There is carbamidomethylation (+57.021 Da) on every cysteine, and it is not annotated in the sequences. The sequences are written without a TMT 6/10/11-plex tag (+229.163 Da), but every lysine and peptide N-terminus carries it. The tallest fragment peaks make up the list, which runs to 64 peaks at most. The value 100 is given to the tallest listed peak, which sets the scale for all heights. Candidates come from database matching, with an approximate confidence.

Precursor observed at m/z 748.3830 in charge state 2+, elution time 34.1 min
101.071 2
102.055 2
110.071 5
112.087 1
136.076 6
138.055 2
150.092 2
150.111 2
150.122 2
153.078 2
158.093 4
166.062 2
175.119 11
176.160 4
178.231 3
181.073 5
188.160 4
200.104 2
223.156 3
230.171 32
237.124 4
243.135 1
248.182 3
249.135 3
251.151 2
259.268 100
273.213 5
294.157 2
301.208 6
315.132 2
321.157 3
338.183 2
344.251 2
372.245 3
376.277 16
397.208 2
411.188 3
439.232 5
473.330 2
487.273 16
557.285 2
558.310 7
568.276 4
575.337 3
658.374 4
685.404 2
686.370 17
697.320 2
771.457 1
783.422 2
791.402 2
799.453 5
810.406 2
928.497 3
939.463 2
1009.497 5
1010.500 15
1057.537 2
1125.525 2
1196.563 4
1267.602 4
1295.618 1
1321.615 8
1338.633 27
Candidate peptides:
1. AADAQLEETYR (prob. 99%)
Elemental formula: C61[13C]4H103N16[15N]O23
Matched intensity: 38%
Backbone bonds with an ion: 10 of 10
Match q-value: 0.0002
Protein: ADP-dependent (S)-NAD(P)H-hydrate dehydratase (nnrD, P94368)
Residues: 87-97
Species: Bacillus subtilis
Annotation:
imm. Q	101.071
imm. E	102.055
imm. R-NH3	112.087
imm. Y	136.076
y1-NH3	158.093
y1	175.119
intact tag	230.171
a1	273.213
b1	301.208
int(DAQ)	315.132
y2-NH3	321.157
y2	338.183
a2	344.251
b2	372.245
y3	439.232
b3	487.273
b4	558.310
y4	568.276
a5	658.374
b5	686.370
y5	697.320
a6	771.457
b6	799.453
y6	810.406
b7	928.497
y8	1009.497
b8	1057.537

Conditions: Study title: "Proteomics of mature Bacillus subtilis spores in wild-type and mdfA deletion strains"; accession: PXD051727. Material from Bacillus subtilis PY79 was analysed. Experimental condition: strain: PY79; material: mature spores; extract: high pH reversed-phase peptide fraction; fraction: 1. Digestion enzyme: trypsin. Acquisition was done on Orbitrap Fusion.